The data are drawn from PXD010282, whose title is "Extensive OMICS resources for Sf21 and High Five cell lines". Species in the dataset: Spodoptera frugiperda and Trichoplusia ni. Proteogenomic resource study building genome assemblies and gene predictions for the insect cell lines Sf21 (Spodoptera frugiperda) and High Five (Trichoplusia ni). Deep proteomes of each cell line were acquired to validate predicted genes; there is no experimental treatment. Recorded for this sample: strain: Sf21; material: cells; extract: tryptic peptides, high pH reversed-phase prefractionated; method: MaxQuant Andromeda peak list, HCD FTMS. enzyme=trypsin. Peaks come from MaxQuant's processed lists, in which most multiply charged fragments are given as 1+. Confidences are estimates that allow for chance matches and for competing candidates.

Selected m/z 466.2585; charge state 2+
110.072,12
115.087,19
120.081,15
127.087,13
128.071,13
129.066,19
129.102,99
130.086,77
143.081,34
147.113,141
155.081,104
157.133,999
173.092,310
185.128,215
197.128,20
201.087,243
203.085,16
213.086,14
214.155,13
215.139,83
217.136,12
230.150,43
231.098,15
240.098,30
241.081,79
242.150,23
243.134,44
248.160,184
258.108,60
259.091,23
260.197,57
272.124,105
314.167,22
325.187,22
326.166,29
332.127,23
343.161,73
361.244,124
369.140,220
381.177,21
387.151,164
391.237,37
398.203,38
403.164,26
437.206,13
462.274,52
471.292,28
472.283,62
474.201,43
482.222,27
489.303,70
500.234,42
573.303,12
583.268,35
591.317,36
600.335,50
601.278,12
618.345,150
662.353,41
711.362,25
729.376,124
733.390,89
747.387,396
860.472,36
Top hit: ALEEQLTK
Confidence: very strong, 99%
Chemical formula: C40H70N10O15 | Calculated monoisotopic mass: 930.5022 Da | Precursor mass error: +0.3 ppm | Organism: Spodoptera frugiperda | Observed mass: 930.502 Da | Stretches of unproven order: none
Assigned peaks:
129.102: y1-H2O
130.086: y1-NH3
147.113: y1
157.133: a2
185.128: b2
197.128: LT-H2O internal
214.155: QL-CO internal
215.139: LT internal
230.150: y2-H2O
231.098: EE-CO internal
240.098: EQ-H2O internal
241.081: EE-H2O internal
242.150: QL internal
243.134: LE internal
248.160: y2
258.108: EQ internal
259.091: EE internal
314.167: b3
361.244: y3
369.140: EEQ-H2O internal
387.151: EEQ internal
471.292: y4-H2O
489.303: y4
500.234: LEEQ internal
600.335: y5-H2O
618.345: y5
729.376: y6-H2O
747.387: y6
860.472: y7